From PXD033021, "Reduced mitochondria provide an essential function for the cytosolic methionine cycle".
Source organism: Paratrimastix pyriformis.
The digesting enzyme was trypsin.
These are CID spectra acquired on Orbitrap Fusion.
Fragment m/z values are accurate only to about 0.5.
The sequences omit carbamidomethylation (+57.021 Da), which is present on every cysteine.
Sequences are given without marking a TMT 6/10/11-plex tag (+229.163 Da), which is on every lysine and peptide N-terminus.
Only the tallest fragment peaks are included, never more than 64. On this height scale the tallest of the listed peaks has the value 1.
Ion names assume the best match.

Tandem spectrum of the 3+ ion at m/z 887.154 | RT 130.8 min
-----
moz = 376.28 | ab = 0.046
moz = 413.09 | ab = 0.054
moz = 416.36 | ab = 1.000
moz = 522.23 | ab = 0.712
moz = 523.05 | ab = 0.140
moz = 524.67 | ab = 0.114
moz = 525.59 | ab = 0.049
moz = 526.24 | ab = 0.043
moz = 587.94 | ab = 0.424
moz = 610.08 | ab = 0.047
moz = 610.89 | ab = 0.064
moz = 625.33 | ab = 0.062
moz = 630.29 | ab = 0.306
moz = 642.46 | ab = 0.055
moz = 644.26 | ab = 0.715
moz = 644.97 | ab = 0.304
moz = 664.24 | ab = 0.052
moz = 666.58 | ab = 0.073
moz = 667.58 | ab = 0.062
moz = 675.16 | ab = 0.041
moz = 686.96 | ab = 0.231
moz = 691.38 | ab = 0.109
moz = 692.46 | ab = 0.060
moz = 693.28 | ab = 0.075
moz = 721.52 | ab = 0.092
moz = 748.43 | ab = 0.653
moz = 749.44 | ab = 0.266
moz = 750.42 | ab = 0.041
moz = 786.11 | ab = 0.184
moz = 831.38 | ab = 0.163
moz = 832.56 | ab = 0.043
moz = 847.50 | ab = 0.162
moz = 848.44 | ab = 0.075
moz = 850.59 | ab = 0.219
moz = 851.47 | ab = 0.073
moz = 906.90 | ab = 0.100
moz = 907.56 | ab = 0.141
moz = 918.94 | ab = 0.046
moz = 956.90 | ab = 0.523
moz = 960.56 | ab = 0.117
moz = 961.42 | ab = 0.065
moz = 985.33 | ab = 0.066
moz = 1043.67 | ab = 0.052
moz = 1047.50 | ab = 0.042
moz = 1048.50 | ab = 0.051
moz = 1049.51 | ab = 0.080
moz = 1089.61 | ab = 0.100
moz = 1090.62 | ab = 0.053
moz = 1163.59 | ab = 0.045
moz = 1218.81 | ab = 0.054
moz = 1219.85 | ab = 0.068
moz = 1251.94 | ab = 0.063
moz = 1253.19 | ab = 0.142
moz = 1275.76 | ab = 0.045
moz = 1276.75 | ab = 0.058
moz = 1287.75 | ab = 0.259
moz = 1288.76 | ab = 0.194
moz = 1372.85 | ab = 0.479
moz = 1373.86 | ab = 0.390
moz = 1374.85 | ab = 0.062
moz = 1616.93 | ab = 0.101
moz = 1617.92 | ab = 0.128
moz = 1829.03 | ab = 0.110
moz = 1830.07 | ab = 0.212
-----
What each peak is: 416.36 b3²⁺, 644.26 b7²⁺, 522.23 b5²⁺, 748.43 y6, 956.90 b13²⁺, 1372.85 y12, 587.94 b6²⁺, 1373.86 y12 isotope, 749.44 y6 isotope, 1287.75 b7, 686.96 y12²⁺, 850.59 b11²⁺, 1288.76 b7 isotope, 786.11 b10²⁺, 831.38 b3, 847.50 y7, 960.56 y8, 1829.03 y16, 1616.93 y14, 906.90 b12²⁺, 1089.61 y9, 721.52 b9²⁺, 848.44 y7 isotope, 961.42 y8 isotope, 1218.81 y10, 1090.62 y9 isotope, 1043.67 b5, 610.08 y10²⁺, 1275.76 y11, 832.56 b3 isotope
Peptide: EKDPDMLPGEELVPYLTVR
Confidence in the match: firm
PTMs: only the fixed ones
Calculated monoisotopic mass: 2658.4344 Da
Bonds covered: 10 of 18
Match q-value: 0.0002
Protein match: UPF0505 protein C16orf62 (PAPYR_9680, A0ABQ8UAL4)
Species: Paratrimastix pyriformis
Precursor neutral mass: 2658.440 Da
Residues the ladder does not order: E1-D3, P4-D5, P14-R19